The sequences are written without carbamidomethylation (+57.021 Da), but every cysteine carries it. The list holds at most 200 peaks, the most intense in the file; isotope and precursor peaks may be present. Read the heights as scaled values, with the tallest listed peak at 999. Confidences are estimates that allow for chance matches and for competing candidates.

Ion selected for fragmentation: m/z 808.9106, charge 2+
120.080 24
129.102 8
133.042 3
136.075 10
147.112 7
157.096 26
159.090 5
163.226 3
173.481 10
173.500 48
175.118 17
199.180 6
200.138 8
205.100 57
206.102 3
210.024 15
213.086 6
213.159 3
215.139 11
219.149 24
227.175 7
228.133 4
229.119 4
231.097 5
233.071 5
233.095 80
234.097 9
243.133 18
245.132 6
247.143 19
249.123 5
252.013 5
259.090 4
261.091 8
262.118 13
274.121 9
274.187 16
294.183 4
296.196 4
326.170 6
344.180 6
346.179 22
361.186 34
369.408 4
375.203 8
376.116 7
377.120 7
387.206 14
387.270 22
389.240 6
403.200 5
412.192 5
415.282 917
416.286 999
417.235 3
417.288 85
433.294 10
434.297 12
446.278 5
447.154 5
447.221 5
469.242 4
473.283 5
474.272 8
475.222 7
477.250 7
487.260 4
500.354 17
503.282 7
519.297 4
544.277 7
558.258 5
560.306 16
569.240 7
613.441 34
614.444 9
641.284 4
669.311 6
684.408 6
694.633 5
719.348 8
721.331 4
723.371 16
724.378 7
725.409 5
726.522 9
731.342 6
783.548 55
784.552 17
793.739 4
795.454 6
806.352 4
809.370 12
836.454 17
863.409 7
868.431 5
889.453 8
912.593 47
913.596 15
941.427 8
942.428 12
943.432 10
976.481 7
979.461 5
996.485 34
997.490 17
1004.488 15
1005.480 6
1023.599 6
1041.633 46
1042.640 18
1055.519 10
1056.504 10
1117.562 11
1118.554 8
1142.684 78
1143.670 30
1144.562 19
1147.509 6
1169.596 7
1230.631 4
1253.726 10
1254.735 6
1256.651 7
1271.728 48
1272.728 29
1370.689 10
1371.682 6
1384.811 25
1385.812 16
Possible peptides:
1) VFNLFCLYGNIEK - probable
Modifications: only the fixed ones
Precursor mass error: -0.1 ppm
Share of listed intensity explained: 8%
Organism: Mus musculus
Residues whose order the peaks leave open: V1-F2, I11-E12
Peak labels:
y1	147.11
y3	389.24
y4	503.28
y5	560.31
y6	723.37
y7	836.45
y8	996.49
y10	1256.65
y11	1370.69
b2	247.14
b3	361.19
b4	474.27
y1-18	129.10
y8-17	979.46
a2	219.15
a4	446.28
imm F	120.08
imm C(cam)	133.04
imm Y	136.08
y6 M+1	724.38
y8 M+1	997.49
y11 M+1	1371.68
Likely co-fragmented peptide: TMLETEEGILLLVR (2+, m/z 808.95): y1 175.12, b2 233.10, y2 274.19, b3 346.18, y3 387.27, b4 475.22, y4 500.35, y5 613.44, y6 726.52, y7 783.55, y8 912.59, y9 1041.63, y10 1142.68, b11 1230.63, y11 1271.73, y12 1384.81

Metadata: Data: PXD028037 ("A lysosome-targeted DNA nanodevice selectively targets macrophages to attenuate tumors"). Organism: Mus musculus. Protein cleavage by trypsin. Instrument and fragmentation method: Orbitrap Fusion Lumos, HCD.